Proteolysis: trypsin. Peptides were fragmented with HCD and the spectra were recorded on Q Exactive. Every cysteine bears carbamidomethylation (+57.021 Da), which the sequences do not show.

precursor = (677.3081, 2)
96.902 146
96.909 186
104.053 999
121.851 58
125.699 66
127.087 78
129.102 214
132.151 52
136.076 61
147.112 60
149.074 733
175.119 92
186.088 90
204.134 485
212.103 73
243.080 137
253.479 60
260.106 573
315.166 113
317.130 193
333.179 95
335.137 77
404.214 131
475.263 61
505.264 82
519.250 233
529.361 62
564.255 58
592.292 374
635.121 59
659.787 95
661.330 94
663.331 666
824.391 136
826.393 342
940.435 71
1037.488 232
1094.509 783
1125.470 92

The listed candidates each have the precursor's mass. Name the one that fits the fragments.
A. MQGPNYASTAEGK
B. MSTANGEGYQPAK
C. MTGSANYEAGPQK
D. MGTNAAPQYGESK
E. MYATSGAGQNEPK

A. Per candidate, the matched b and y ions number 14 for A, 1 for B, 2 for C, 1 for D and 1 for E.

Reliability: almost certain, 99%
Assignments:
- 104.053: imm. M
- 129.102: y1-H2O+
- 136.076: imm. Y
- 147.112: y1+
- 186.088: int. QG
- 204.134: y2+
- 212.103: int. PN
- 243.080: b2-NH3+
- 260.106: b2+
- 315.166: y3-H2O+
- 317.130: b3+
- 333.179: y3+
- 404.214: y4+
- 505.264: y5+
- 519.250: y10++
- 592.292: y6+
- 663.331: y7+
- 826.393: y8+
- 940.435: y9+
- 1037.488: y10+
- 1094.509: y11+